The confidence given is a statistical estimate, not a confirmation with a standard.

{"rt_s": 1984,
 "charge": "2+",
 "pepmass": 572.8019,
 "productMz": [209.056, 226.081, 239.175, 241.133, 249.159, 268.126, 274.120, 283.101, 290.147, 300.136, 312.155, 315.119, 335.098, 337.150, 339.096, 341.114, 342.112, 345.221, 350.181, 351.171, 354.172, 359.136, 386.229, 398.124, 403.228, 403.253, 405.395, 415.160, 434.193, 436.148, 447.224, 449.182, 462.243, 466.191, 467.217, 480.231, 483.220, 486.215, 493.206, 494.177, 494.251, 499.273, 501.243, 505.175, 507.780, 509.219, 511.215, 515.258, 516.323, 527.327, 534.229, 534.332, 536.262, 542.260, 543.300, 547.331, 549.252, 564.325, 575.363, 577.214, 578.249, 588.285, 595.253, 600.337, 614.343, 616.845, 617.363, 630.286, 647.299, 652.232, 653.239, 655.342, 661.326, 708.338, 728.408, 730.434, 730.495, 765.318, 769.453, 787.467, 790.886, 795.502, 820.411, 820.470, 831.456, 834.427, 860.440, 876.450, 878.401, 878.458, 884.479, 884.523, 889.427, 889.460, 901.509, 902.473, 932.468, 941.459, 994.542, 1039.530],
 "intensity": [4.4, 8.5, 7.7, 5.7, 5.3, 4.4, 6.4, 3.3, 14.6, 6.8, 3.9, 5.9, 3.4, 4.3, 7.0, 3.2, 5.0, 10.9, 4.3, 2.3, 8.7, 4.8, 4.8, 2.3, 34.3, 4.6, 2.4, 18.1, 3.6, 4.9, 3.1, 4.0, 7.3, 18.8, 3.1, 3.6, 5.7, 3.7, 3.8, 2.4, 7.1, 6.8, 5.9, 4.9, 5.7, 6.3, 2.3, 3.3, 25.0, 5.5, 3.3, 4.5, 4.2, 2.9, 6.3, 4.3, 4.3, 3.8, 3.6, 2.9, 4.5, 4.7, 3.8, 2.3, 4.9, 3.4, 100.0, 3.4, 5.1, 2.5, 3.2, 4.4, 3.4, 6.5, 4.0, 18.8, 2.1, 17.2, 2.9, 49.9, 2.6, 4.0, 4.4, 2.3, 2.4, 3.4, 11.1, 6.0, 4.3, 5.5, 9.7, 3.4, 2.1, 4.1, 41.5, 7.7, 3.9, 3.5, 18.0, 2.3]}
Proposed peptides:
1. DQNGLTILDR | 0.99
Chemical formula: C47H81N15O18 | Precursor error: +0.7 ppm | Intensity explained: 44% | Taxon: Brucella abortus | Measured neutral mass: 1143.589 Da | Residues whose order the peaks leave open: D1-Q2, D9-R10
Peaks accounted for:
mz,ion
290.147,y2
403.228,y3
516.323,y4
617.363,y5
730.434,y6
787.467,y7
901.509,y8
415.160,b4
600.337,y5-17
769.453,y7-18
884.479,y8-17
226.081,b2-18
341.114,b3-17
398.124,b4-17
511.215,b5-17

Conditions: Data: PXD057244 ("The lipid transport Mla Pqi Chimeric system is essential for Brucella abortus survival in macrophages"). Sample organism: Brucella abortus. For digestion, trypsin was used. Spectra from timsTOF Pro.